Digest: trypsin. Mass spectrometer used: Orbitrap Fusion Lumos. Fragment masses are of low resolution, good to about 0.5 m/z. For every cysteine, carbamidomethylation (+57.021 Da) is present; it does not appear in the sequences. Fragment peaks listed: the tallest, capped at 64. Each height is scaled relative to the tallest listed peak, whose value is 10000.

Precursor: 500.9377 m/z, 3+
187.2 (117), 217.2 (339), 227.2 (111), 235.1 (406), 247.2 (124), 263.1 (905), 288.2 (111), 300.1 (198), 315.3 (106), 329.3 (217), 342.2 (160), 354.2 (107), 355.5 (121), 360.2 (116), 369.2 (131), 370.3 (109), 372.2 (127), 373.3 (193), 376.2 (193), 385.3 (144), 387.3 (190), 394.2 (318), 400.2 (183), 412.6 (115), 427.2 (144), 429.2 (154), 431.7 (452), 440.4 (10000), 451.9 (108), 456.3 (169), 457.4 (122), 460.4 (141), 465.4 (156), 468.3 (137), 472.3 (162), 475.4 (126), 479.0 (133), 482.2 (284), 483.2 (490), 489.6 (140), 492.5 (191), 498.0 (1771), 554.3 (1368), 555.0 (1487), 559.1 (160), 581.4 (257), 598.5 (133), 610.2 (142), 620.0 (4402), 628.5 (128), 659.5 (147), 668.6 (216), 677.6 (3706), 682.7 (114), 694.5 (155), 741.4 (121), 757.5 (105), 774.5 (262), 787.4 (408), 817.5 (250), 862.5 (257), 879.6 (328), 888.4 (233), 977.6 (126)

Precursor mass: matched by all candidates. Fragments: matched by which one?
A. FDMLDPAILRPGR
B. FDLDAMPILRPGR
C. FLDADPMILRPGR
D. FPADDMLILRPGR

A
b and y ions matched to peaks: 11 for A, 7 for B, 6 for C and 6 for D.

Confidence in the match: 99%
Labelled peaks: 329.3 (y3); 879.6 (y8); 440.4 (y8(2+)); 498.0 (y9(2+)); 554.3 (y10(2+)); 620.0 (y11(2+)); 677.6 (y12(2+)); 263.1 (b2); 394.2 (b3); 581.4 (y5-NH3); 862.5 (y8-NH3); 668.6 (y12-H2O(2+)); 235.1 (a2)